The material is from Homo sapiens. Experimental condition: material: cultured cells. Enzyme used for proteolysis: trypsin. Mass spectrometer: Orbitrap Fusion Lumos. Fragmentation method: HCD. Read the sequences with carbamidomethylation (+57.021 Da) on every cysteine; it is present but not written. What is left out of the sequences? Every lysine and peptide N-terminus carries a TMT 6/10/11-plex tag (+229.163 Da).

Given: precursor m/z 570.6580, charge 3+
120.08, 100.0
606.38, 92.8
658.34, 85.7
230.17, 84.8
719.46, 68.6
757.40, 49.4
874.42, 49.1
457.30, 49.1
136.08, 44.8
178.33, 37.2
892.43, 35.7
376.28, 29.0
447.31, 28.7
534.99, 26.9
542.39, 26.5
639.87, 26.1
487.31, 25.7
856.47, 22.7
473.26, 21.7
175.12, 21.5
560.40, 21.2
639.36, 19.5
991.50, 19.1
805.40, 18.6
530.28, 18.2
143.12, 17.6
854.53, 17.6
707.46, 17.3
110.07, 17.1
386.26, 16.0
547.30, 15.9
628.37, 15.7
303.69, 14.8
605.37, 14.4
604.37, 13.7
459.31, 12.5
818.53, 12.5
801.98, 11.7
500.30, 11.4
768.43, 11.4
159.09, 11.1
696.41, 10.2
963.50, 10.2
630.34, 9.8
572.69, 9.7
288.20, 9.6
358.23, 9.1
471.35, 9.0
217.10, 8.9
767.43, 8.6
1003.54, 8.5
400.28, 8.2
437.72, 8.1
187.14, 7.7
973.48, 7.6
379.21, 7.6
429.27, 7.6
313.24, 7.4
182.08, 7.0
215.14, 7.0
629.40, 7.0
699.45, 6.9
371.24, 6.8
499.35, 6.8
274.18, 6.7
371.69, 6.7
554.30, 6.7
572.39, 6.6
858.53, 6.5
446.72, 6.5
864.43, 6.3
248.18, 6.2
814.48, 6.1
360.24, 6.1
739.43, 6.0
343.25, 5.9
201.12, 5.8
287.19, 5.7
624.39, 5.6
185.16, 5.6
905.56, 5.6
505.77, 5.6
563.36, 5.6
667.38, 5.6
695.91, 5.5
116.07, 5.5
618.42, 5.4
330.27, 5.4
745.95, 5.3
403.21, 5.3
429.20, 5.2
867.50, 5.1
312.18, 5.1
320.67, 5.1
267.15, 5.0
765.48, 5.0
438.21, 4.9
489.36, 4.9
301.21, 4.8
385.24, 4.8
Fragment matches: y1 +K 376.28, y2 +T[Dehydrated] 459.31, y3 +F 606.38, y3^2+ 303.69, y4 +L 719.46, y4^2+ 360.24, y5 +V 818.53, y6 +S 905.56, b1 +Q 358.23, b2 +D 473.26, b3 +G 530.28, b4 +Q 658.34, b5 +F 805.40, b6 +S 892.43, b7 +V 991.50, b6-H2O 874.42, b7-H2O 973.48, a4 630.34, a7 963.50, immonium F 120.08, cleaved tag 230.17
Hits: {"QDGQFSVLFT[Dehydrated]K": 0.90}
Elemental formula: C74[13C]8H126N16[15N]2O21
Matched intensity: 43%
Species: Bos taurus
Precursor neutral mass: 1708.952 Da
Stretches of unproven order: none